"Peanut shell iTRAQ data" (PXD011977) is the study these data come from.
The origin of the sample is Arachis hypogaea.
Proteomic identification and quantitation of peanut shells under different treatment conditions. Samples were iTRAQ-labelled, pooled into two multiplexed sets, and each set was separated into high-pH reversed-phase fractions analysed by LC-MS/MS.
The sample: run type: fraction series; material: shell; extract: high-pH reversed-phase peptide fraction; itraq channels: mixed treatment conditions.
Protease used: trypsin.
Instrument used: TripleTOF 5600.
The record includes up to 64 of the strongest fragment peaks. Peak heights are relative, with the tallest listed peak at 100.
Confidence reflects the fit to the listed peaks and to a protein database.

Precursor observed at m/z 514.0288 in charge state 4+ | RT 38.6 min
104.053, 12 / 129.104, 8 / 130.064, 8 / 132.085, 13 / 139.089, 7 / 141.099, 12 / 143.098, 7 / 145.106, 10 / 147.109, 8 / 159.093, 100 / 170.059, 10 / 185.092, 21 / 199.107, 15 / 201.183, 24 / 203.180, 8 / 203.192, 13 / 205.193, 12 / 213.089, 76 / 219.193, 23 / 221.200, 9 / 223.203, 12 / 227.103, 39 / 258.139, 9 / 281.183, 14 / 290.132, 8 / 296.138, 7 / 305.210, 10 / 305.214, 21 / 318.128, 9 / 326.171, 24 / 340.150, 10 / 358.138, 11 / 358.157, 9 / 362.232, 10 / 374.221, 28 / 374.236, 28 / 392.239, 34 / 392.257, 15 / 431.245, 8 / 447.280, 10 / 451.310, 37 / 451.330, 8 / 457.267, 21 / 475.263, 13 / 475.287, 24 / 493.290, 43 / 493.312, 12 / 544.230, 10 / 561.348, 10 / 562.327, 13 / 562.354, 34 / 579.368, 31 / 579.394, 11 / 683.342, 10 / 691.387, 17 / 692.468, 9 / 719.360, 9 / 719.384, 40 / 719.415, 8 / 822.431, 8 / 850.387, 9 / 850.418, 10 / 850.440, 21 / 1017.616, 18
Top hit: [+304.2054]-STPEMWPDLIQK[+304.2054]
P(correct): 99%
Other candidates: none found
Elemental formula: C79[13C]14H149N21[15N]2O26S | Monoisotopic mass: 2052.1175 Da | Intensity explained: 38% | Bonds covered: 8 of 11 | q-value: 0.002 | Precursor neutral mass: 2052.086 Da | Order not fixed by the main ion series: P3-E4, P7-L9
Peak annotations: [(451.310, "y1"), (579.368, "y2"), (692.468, "y3"), (1017.616, "y6"), (392.239, "b1"), (493.290, "b2"), (719.384, "b4"), (850.418, "b5"), (822.431, "y11-18^2"), (475.287, "b2-18"), (562.354, "a3"), (691.387, "a4"), (358.138, "internal PEM"), (104.053, "immonium M"), (159.093, "immonium W"), (305.210, "intact tag")]